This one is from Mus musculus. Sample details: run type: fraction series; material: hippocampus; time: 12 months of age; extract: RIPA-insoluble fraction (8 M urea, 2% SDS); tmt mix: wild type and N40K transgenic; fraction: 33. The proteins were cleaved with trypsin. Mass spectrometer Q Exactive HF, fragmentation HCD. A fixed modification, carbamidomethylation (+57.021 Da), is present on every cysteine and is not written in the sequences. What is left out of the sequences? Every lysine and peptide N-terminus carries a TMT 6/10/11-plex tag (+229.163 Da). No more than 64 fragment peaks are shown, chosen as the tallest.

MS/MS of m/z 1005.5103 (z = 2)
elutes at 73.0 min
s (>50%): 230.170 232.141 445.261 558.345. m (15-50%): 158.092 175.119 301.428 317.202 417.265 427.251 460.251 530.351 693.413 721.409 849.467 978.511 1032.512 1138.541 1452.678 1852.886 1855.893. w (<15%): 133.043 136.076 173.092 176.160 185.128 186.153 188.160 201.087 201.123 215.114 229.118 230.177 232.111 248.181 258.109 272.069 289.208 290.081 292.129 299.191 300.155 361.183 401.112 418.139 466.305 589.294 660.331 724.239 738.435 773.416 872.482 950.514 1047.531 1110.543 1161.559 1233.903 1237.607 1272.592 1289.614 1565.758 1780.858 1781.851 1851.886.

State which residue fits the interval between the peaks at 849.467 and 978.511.
The interval measures 129.044 and matches glutamate (E), residue mass 129.043.

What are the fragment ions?
175.119: y1 +R
232.141: y2 +G
361.183: y3 +E
460.251: y4 +V
589.294: y5 +E
660.331: y6 +A
773.416: y7 +L
872.482: y8 +V
1032.512: y9 +C
1161.559: y10 +E
1289.614: y11 +Q
1452.678: y12 +Y
1565.758: y13 +L
317.202: b1 +S
445.261: b2 +Q
558.345: b3 +L
721.409: b4 +Y
849.467: b5 +Q
978.511: b6 +E
1138.541: b7 +C
1237.607: b8 +V
158.092: y1-NH3
215.114: y2-NH3
1272.592: y11-NH3
427.251: b2-H2O
289.208: a1
417.265: a2
530.351: a3
693.413: a4
950.514: a6
1110.543: a7
173.092: internal AE-CO
185.128: internal LA
201.087: internal AE
201.123: internal EV-CO
229.118: internal EV
258.109: internal QE
272.069: internal EC-H2O
290.081: internal EC
292.129: internal YQ
300.155: internal AEV
418.139: internal QEC
133.043: imm(C(cam))
136.076: imm(Y)
230.170: whole tag

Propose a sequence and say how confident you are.
SQLYQECVLAEVEGR
Probability correct: 0.99

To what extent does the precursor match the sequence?
Expected m/z 1005.5118; deviation -1.5 ppm.

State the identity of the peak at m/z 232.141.
m/z 232.141 is identified as y2, representing the last 2 residues (GR), charge 1+.

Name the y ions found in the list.
y1, y2, y3, y4, y5, y6, y7, y8, y9, y10, y11, y12 and y13.

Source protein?
Regulator of G-protein signaling 12 (Rgs12, Q8CGE9), residues 825 to 839.